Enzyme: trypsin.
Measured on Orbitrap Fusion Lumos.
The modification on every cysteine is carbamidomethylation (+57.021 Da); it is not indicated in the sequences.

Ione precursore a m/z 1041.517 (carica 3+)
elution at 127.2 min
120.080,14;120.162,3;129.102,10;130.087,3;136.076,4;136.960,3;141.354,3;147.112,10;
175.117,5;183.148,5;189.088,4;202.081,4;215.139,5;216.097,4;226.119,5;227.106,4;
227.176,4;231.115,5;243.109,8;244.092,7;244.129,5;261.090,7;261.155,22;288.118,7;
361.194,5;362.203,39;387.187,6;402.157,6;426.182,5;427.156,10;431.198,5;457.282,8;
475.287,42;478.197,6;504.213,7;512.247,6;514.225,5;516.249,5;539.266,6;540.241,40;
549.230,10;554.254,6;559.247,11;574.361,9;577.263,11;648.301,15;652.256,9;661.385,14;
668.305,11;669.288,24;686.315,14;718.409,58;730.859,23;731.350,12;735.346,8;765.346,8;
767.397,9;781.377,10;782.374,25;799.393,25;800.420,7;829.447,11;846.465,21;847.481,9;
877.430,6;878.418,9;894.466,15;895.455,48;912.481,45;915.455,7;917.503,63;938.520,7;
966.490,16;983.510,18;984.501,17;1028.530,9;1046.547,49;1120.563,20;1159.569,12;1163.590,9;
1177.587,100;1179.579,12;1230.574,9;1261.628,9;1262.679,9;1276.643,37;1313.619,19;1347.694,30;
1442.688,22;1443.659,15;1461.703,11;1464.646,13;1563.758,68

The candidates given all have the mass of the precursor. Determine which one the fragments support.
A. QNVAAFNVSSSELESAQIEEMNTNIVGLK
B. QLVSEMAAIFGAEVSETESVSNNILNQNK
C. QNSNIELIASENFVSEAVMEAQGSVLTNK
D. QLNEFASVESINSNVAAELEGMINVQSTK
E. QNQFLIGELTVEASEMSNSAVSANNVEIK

The answer is QNSNIELIASENFVSEAVMEAQGSVLTNK, option C.

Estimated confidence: 99%
Fragment ions: 147.11 y1 | 261.16 y2 | 362.20 y3 | 475.29 y4 | 574.36 y5 | 661.39 y6 | 718.41 y7 | 846.47 y8 | 917.50 y9 | 1046.55 y10 | 1177.59 y11 | 1276.64 y12 | 1347.69 y13 | 1563.76 y15 | 782.37 y15²⁺ | 243.11 b2 | 686.32 b6 | 799.39 b7 | 912.48 b8 | 983.51 b9 | 1313.62 b12 | 129.10 y1-H2O | 130.09 y1-NH3 | 244.13 y2-NH3 | 457.28 y4-H2O | 829.45 y8-NH3 | 1028.53 y10-H2O | 1159.57 y11-H2O | 427.16 b4-NH3 | 540.24 b5-NH3 | 668.31 b6-H2O | 669.29 b6-NH3 | 781.38 b7-H2O | 894.47 b8-H2O | 895.46 b8-NH3 | 966.49 b9-NH3 | 1442.69 b13-H2O | 1443.66 b13-NH3 | 202.08 internal-NS | 215.14 internal-LT | 216.10 internal-TN | 227.18 internal-LI | 231.12 internal-VM | 244.09 internal-EN | 261.09 internal-ME | 288.12 internal-ASE | 387.19 internal-VSEA | 431.20 internal-EAVM | 120.08 imm. F